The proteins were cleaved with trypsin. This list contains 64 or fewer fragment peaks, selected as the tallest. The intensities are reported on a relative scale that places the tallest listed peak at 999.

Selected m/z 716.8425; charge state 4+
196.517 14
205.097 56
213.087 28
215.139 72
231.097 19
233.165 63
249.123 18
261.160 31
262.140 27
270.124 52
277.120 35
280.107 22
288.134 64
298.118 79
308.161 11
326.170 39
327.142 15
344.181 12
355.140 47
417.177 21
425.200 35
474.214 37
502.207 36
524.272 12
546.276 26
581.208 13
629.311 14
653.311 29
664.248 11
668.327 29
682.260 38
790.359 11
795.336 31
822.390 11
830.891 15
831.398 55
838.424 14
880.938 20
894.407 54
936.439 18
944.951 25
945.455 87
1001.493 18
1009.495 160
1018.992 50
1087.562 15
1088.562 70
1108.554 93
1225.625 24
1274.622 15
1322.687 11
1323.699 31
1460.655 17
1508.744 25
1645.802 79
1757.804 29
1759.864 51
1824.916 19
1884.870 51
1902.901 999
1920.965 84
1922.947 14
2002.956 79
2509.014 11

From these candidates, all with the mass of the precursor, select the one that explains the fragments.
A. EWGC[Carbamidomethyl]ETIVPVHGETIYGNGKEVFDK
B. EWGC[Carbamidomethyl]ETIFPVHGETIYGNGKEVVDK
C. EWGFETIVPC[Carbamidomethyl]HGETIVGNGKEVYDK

EWGFETIVPC[Carbamidomethyl]HGETIVGNGKEVYDK, option C.

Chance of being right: 99%
Peak annotations:
* 1902.90 = y17
* 1009.50 = y9
* 1108.55 = y10
* 298.12 = b2-H2O
* 1645.80 = y15
* 215.14 = TI internal
* 288.13 = a2
* 205.10 = GF internal
* 831.40 = y22+++
* 894.41 = y16-H2O++
* 1884.87 = y17-H2O
* 355.14 = b3-H2O
* 326.17 = ETI-H2O internal
* 682.26 = PC[Carbamidomethyl]HGET internal
* 502.21 = b4-H2O
* 425.20 = y3
* 653.31 = y5
* 213.09 = ET-H2O internal
* 262.14 = y2
* 546.28 = y10-NH3++
* 1508.74 = y14
* 231.10 = ET internal
* 1001.49 = y18++
* 838.42 = y7
* 581.21 = PC[Carbamidomethyl]HGE internal
* 524.27 = y4
* 344.18 = ETI internal
* 1322.69 = y12